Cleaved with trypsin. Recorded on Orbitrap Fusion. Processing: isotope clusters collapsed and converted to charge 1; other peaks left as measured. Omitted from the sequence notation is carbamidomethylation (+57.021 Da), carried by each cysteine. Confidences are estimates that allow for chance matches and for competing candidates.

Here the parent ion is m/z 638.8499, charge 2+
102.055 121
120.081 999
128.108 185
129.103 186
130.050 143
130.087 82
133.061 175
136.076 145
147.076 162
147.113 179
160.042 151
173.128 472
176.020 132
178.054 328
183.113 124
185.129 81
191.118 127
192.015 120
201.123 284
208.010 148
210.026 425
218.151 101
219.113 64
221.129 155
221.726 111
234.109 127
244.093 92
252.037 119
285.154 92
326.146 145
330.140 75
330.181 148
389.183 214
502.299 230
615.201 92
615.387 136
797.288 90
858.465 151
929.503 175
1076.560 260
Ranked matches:
1. VTFANEIGNIAK	0.99
Mods: none
Chemical formula: C57H93N15O18
Theoretical neutral mass: 1275.6823 Da
Mass error: +2.3 ppm
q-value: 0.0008
Observed mass: 1275.685 Da
Peaks accounted for: 102.055 (imm. E), 120.081 (imm. F), 129.103 (y1-H2O+), 130.087 (y1-NH3+), 147.113 (y1+), 173.128 (a2+), 183.113 (b2-H2O+), 185.129 (IA internal), 191.118 (FA-CO internal), 201.123 (b2+), 218.151 (y2+), 219.113 (FA internal), 244.093 (NE internal), 285.154 (IGN internal), 330.181 (b3-H2O+), 502.299 (y5+), 615.387 (y6+), 858.465 (y8+), 929.503 (y9+), 1076.560 (y10+)